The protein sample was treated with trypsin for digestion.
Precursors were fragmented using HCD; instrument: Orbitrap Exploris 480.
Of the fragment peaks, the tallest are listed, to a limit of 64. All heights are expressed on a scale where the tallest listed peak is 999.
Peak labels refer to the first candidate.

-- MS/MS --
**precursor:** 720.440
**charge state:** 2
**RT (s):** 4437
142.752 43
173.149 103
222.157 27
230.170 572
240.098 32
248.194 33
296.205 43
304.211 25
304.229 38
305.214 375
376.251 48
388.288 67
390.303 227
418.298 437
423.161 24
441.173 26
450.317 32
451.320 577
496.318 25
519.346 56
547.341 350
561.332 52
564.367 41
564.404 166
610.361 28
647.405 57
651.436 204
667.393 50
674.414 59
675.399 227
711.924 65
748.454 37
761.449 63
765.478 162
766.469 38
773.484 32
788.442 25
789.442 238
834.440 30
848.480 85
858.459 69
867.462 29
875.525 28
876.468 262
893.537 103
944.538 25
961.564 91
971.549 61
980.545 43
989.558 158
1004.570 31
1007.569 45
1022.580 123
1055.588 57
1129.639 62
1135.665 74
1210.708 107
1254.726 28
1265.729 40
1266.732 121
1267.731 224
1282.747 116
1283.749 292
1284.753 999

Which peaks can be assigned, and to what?
305.214 = cleaved tag; 390.303 = a1; 418.298 = b1; 451.320 = y1; 519.346 = a2; 547.341 = b2; 564.404 = y2; 647.405 = a3; 651.436 = y3; 675.399 = b3; 711.924 = precursor-NH3++; 748.454 = y4-NH3; 761.449 = a4; 765.478 = y4; 789.442 = b4; 848.480 = a5; 858.459 = b5-H2O; 875.525 = y5-H2O; 876.468 = b5; 893.537 = y5; 961.564 = a6; 971.549 = b6-H2O; 989.558 = b6; 1004.570 = y6-H2O; 1022.580 = y6

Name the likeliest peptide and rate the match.
#1 (+304.21)-LEQNSIK(+304.21) (confidence 99%)

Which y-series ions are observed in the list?
y1, y2, y3, y4, y5 and y6.

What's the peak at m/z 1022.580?
m/z 1022.580 corresponds to y6, i.e. the last 6 residues (EQNSIK), charge 1+.